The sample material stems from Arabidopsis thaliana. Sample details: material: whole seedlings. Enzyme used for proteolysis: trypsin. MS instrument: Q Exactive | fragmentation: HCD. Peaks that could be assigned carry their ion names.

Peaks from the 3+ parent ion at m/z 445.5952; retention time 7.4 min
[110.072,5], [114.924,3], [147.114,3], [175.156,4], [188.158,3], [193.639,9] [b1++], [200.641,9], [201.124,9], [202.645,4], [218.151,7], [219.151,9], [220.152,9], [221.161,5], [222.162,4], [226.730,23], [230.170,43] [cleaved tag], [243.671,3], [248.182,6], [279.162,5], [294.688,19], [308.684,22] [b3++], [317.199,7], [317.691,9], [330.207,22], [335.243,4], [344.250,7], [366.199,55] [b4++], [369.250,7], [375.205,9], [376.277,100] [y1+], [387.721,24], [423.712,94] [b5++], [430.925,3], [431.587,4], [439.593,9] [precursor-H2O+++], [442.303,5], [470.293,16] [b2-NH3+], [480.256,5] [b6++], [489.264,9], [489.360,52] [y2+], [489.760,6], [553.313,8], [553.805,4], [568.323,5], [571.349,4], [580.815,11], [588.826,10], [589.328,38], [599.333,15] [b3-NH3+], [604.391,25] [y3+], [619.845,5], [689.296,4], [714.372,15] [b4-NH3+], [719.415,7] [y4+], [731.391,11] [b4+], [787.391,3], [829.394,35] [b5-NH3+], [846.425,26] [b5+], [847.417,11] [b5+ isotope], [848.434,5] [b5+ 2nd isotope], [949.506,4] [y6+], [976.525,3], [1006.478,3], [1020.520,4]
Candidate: [TMT6plex]-RTEDDIK[TMT6plex] (probable, 90%)
Mods: a TMT 6/10/11-plex tag on the N-terminus and a TMT 6/10/11-plex tag on K7; Molecular formula: C51[13C]8H101N13[15N]2O19; Calculated monoisotopic mass: 1333.7607 Da; Mass error: +2.3 ppm; Share of listed intensity explained: 62%; Bond coverage: 5 of 6; Observed mass: 1333.764 Da; Order not fixed by the main ion series: T2-E3